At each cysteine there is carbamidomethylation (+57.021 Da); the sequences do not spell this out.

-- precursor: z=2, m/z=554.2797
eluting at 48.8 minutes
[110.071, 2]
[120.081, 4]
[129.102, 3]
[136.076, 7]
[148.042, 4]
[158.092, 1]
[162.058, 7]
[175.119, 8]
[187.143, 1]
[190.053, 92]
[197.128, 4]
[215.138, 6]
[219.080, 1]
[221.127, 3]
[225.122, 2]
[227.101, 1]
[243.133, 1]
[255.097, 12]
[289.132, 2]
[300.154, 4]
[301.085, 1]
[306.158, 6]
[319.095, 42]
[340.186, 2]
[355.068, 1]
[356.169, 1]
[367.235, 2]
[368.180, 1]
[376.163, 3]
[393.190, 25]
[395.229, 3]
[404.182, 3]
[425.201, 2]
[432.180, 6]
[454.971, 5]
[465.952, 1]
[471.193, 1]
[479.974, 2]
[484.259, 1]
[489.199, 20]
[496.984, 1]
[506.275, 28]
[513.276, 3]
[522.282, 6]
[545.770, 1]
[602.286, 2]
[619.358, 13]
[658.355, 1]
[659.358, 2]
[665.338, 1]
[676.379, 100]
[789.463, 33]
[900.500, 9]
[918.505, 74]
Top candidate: [Acetyl]-M[Oxidation]ELGLLSMR, probability 0.99
Modifications: acetylation on the N-terminus and oxidation on M1 | Molecular formula: C46H82N12O15S2 | Monoisotopic mass: 1106.5464 Da | Mass error: -1.4 ppm | Protein match: Inactive peptidyl-prolyl cis-trans isomerase FKBP6 (FKBP6, O75344) | Position in protein: 95-103 | Species: Homo sapiens | Precursor neutral mass: 1106.545 Da
Peak annotations:
175.119 y1 +R
306.158 y2 +M
393.190 y3 +S
506.275 y4 +L
619.358 y5 +L
676.379 y6 +G
789.463 y7 +L
918.505 y8 +E
190.053 b1 +[Acetyl]-M[Oxidation]
319.095 b2 +E
432.180 b3 +L
489.199 b4 +G
602.286 b5 +L
158.092 y1-NH3
289.132 y2-NH3
376.163 y3-NH3
659.358 y6-NH3
900.500 y8-H2O
255.097 b2-CH4SO
301.085 b2-H2O
368.180 b3-CH4SO
425.201 b4-CH4SO
471.193 b4-H2O
162.058 a1
404.182 a3
522.282 p-CH4SO(2+)
545.770 p-NH3(2+)
215.138 internal EL-CO
219.080 internal SM
225.122 internal EL-H2O
243.133 internal EL
300.154 internal ELG

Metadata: Sample: Homo sapiens. Fragment ions were generated by HCD.